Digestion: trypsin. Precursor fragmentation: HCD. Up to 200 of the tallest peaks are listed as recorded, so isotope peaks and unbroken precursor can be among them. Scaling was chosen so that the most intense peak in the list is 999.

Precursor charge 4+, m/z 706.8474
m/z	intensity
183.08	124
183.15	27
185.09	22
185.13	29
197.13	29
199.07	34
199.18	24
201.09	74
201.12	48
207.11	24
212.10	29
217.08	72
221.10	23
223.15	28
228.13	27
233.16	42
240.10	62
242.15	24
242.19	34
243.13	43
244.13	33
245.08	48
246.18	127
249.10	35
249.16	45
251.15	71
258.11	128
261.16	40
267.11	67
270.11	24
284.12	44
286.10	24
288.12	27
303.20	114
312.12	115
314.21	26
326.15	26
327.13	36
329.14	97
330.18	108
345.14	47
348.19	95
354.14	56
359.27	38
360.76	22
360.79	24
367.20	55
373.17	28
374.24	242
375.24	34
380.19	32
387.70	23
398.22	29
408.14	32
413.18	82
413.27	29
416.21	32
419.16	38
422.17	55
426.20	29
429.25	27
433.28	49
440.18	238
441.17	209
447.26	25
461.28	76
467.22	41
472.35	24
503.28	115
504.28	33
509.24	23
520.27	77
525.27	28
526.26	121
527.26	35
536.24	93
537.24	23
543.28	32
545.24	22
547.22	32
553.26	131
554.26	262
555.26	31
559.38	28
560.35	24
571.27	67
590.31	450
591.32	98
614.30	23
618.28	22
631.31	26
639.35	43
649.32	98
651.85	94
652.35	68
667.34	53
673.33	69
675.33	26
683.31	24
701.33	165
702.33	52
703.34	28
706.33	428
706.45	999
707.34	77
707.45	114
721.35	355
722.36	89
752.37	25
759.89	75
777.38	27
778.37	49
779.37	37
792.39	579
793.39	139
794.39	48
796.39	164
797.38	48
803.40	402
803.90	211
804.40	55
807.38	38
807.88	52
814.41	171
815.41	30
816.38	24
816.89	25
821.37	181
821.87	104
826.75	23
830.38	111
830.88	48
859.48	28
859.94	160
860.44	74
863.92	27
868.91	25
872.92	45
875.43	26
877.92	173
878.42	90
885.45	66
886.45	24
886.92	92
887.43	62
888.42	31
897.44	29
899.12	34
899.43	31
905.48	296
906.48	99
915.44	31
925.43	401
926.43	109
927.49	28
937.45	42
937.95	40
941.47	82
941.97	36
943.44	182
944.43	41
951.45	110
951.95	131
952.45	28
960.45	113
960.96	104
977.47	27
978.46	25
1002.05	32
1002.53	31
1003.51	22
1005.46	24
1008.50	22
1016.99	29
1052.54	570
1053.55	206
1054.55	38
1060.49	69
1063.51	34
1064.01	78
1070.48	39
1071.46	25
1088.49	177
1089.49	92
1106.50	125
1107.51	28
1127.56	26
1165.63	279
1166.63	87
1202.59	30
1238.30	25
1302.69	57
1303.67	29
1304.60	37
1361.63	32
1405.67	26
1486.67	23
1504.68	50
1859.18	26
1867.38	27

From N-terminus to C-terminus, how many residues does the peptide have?
The peptide is 25 residues long.

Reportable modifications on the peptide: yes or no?
No reportable modification.

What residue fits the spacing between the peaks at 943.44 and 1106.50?
Gap: 163.06 | Match: tyrosine (Y) | Residue mass: 163.06

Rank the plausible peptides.
EAEQLKDEYISSEHLFIAMSEAGVK [99%]

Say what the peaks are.
183.08 -> b2-H2O, 185.13 -> int. IA, 199.07 -> int. SE-H2O, 201.09 -> b2, 201.12 -> int. IS, 217.08 -> int. SE, 223.15 -> int. HL-CO, 228.13 -> int. AGV, 233.16 -> int. LF-CO, 240.10 -> int. EQ-H2O, 242.15 -> int. QL, 242.19 -> int. LK, 244.13 -> int. KD, 245.08 -> int. DE, 246.18 -> y2, 249.10 -> int. EH-H2O, 251.15 -> int. HL, 258.11 -> int. EQ, 261.16 -> int. LF, 267.11 -> int. EH, 270.11 -> int. SEA-H2O, 288.12 -> int. SEA, 303.20 -> y3, 312.12 -> b3-H2O, 329.14 -> int. AEQ, 345.14 -> int. SEAG, 354.14 -> int. SEH, 373.17 -> int. KDE, 374.24 -> y4, 375.24 -> y4 iso1, 380.19 -> int. EHL, 387.70 -> y8-H2O++, 398.22 -> int. HLF, 408.14 -> int. DEY, 419.16 -> int. AMSE, 440.18 -> b4-H2O, 441.17 -> int. SSEH, 467.22 -> int. SEHL, 503.28 -> y5, 504.28 -> y5 iso1, 527.26 -> int. EHLF, 536.24 -> int. KDEY, 537.24 -> int. KDEY iso1, 543.28 -> a5, 545.24 -> b9-NH3++, 553.26 -> b5-H2O, 571.27 -> b5, 590.31 -> y6, 591.32 -> y6 iso1, 651.85 -> y12++, 652.35 -> y12++ iso1, 721.35 -> y7, 722.36 -> y7 iso1, 759.89 -> y14++, 792.39 -> y8, 793.39 -> y8 iso1, 794.39 -> y8 iso2, 796.39 -> b7-H2O, 797.38 -> b7-H2O iso1, 803.40 -> y15++, 803.90 -> y15++ iso1, 804.40 -> y15++ iso2, 821.37 -> b14-H2O++, 821.87 -> b14-H2O++ iso1, 830.38 -> b14++, 830.88 -> b14++ iso1, 859.94 -> y16++, 860.44 -> y16++ iso1, 875.43 -> y23+++, 877.92 -> b15-H2O++, 878.42 -> b15-H2O++ iso1, 886.92 -> b15++, 887.43 -> b15++ iso1, 899.12 -> y24+++, 905.48 -> y9, 906.48 -> y9 iso1, 915.44 -> a8, 925.43 -> b8-H2O, 926.43 -> b8-H2O iso1, 941.47 -> y17++, 941.97 -> y17++ iso1, 943.44 -> b8, 944.43 -> b8 iso1, 951.45 -> b16-H2O++, 951.95 -> b16-H2O++ iso1, 952.45 -> b16-H2O++ iso2, 960.45 -> b16++, 960.96 -> b16++ iso1, 1016.99 -> b17++, 1052.54 -> y10, 1053.55 -> y10 iso1, 1054.55 -> y10 iso2, 1063.51 -> y19++, 1064.01 -> y19++ iso1, 1088.49 -> b9-H2O, 1089.49 -> b9-H2O iso1, 1106.50 -> b9, 1107.51 -> b9 iso1, 1127.56 -> y20++, 1165.63 -> y11, 1166.63 -> y11 iso1, 1302.69 -> y12, 1504.68 -> b13-H2O